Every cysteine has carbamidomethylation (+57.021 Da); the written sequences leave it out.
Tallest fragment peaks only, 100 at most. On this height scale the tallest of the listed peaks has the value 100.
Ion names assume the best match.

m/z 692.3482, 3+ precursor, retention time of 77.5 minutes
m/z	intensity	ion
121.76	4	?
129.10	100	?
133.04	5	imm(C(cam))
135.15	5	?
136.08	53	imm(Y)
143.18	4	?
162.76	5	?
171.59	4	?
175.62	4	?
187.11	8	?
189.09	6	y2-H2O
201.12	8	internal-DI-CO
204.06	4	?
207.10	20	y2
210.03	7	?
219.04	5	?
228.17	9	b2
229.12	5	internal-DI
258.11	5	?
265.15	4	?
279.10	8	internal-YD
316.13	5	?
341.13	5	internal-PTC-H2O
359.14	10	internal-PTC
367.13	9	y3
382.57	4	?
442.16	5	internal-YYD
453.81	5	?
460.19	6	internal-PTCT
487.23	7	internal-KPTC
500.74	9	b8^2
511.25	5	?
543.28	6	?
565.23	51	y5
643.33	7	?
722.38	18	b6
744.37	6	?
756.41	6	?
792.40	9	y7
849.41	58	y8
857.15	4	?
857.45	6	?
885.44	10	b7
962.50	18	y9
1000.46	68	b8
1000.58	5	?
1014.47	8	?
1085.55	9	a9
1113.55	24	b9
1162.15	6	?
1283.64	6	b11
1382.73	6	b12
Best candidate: VKETTYYDILGVKPTCTS
ID confidence: 0.99
Alternatives: none found
Formula: C92H147N21O31S | Monoisotopic mass: 2074.0293 Da | Explained intensity: 65% | Protein match: DnaJ homolog subfamily A member 1 (LOC113500490, A0A7E5W8U8) | Location: 2-19 | Species: Trichoplusia ni | Neutral mass: 2074.023 Da

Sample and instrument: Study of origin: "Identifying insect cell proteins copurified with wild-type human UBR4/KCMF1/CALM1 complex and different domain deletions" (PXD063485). Material from Trichoplusia ni was analysed. Conditions of this sample: strain: High Five cells; material: purified recombinant human UBR4/KCMF1/CALM1 complex with copurified insect proteins; extract: HisTrap affinity and size-exclusion purification. Protease used: Asp-N. Spectra from Orbitrap Exploris 480, fragmentation method HCD.